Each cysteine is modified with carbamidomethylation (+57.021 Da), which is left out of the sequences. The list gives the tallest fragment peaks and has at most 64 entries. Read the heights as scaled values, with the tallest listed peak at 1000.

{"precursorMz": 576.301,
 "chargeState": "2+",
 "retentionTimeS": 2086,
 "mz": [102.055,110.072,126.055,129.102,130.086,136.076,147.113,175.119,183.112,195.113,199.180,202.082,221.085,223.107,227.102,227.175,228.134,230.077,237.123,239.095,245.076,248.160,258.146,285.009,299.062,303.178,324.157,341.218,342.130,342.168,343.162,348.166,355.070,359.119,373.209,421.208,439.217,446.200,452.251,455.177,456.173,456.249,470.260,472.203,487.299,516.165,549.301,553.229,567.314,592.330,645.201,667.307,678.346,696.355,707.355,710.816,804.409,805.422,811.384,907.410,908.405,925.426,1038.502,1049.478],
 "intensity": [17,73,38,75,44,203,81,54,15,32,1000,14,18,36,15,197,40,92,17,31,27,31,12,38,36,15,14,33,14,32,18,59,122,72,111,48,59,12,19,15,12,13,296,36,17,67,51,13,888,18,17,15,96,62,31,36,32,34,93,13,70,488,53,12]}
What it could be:
  LINDEPPPEK | high, 99%
Formula: C51H82N12O18
Monoisotopic mass: 1150.5870 Da
Matched intensity: 79%
Bonds covered: 8 of 9
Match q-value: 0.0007
Peptide ends: one end was not made by the enzyme
Explained peaks: 102.055 (E immonium), 129.102 (y1-H2O), 130.086 (y1-NH3), 147.113 (y1), 195.113 (int(PP)), 199.180 (a2), 202.082 (int(ND-CO)), 227.102 (int(EP)), 227.175 (b2), 228.134 (int(IN)), 230.077 (int(ND)), 245.076 (int(DE)), 258.146 (y2-H2O), 324.157 (int(EPP)), 341.218 (b3), 342.130 (int(DEP)), 343.162 (int(IND)), 359.119 (int(NDE)), 373.209 (y3), 421.208 (int(EPPP)), 439.217 (b4-NH3), 452.251 (y4-H2O), 456.173 (int(NDEP)), 456.249 (b4), 470.260 (y4), 472.203 (int(INDE)), 549.301 (y5-H2O), 567.314 (y5), 678.346 (y6-H2O), 696.355 (y6), 811.384 (y7), 907.410 (y8-H2O), 908.405 (y8-NH3), 925.426 (y8), 1038.502 (y9)

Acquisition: The digesting enzyme was trypsin. These are HCD spectra acquired on Q Exactive HF.